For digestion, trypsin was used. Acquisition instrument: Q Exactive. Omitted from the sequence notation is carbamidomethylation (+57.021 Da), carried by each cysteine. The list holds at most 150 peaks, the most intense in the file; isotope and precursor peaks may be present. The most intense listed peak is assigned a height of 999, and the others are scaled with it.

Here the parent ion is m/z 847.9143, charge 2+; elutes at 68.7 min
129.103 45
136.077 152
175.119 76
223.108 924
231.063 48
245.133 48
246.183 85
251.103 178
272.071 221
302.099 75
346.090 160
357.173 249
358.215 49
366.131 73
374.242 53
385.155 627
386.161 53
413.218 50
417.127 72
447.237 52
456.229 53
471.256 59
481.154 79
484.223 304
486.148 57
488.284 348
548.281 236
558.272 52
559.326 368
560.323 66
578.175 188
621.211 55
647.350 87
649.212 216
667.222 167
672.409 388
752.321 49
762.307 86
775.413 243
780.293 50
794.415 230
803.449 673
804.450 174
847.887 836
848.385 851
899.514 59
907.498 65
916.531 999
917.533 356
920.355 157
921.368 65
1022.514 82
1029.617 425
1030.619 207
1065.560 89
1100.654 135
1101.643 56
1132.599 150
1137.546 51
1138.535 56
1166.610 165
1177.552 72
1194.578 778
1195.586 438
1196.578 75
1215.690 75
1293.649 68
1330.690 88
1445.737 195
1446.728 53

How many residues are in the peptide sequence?
The peptide has 15 residues.

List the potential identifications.
1. CQLVGDDLFVTNSAR [99%]

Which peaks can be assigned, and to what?
m/z 1194.578: y11
m/z 385.155: b3-NH3
m/z 1195.586: y11 isotope
m/z 484.223: b4-NH3
m/z 548.281: y5
m/z 794.415: y7
m/z 272.071: b2-NH3
m/z 647.350: y6
m/z 1022.514: y9
m/z 175.119: y1
m/z 1177.552: y11-NH3
m/z 1293.649: y12
m/z 907.498: y8
m/z 386.161: b3-NH3 isotope
m/z 447.237: y4
m/z 558.272: b5
m/z 1137.546: y10
Another precursor seems to contribute: SYDDDAILMLANQVK, charge 2, m/z 848.42; its peaks: y2 246.183, b2 251.103, b3 366.131, y3 374.242, b4 481.154, y4 488.284, b6 667.222, y6 672.409, y7 803.449, y8 916.531, y9 1029.617, y10 1100.654, y13 1445.737